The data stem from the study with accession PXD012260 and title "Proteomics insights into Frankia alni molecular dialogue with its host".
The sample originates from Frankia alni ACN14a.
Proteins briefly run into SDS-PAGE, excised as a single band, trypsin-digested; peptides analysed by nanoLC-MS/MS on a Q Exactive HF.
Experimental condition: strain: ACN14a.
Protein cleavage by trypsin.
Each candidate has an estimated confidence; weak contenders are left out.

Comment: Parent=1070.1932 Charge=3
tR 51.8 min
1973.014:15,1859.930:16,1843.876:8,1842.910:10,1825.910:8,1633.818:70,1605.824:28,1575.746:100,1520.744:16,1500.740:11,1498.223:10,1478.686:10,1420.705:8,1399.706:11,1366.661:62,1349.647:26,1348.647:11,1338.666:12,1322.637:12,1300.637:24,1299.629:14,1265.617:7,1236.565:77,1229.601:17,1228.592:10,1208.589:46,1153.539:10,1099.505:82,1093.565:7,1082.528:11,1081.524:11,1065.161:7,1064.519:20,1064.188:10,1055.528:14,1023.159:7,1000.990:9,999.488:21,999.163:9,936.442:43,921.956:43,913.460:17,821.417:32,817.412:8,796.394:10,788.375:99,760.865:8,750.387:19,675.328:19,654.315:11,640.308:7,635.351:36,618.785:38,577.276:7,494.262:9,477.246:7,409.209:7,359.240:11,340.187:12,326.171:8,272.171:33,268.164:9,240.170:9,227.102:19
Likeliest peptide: AAAPAEERPTVDGTPGLPEIHYDADFEALR
Est. probability: 99%
Mods: none | Formula: C141H214N38O48 | Error: +3.3 ppm | Intensity explained: 76% | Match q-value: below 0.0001 | Protein match: methylmalonyl-CoA mutase (mutA, Q0RFZ7) | Protein positions: 468-497 | Organism: Frankia alni | Residues the ladder does not order: P4-R8, P9-V11, P15-G16, A24-D25, F26-E27, A28-R30
Labelled peaks: 359.240 [y(3)] | 635.351 [y(5)] | 821.417 [y(7)] | 936.442 [y(8)] | 1099.505 [y(9)] | 1236.565 [y(10)] | 618.785 [y(10) 2+] | 1349.647 [y(11)] | 675.328 [y(11) 2+] | 1478.686 [y(12)] | 1575.746 [y(13)] | 788.375 [y(13) 2+] | 1842.910 [y(16)] | 921.956 [y(16) 2+] | 1000.990 [y(18) 2+] | 1498.223 [y(27) 2+] | 796.394 [b(8)] | 1093.565 [b(11)] | 1208.589 [b(12)] | 1265.617 [b(13)] | 1366.661 [b(14)] | 1520.744 [b(16)] | 760.865 [b(16) 2+] | 1633.818 [b(17)] | 817.412 [b(17) 2+] | 1973.014 [b(20)] | 1055.528 [b(21) 2+] | 1348.647 [b(14)-H2O] | 1338.666 [a(14)] | 1605.824 [a(17)] | 1064.188 [p-H2O 3+] | 1064.519 [p-NH3 3+] | 227.102 [PE internal] | 268.164 [PGL internal] | 340.187 [LPE internal] | 477.246 [PEIH internal] | 494.262 [PGLPE internal] | 640.308 [PEIHY internal]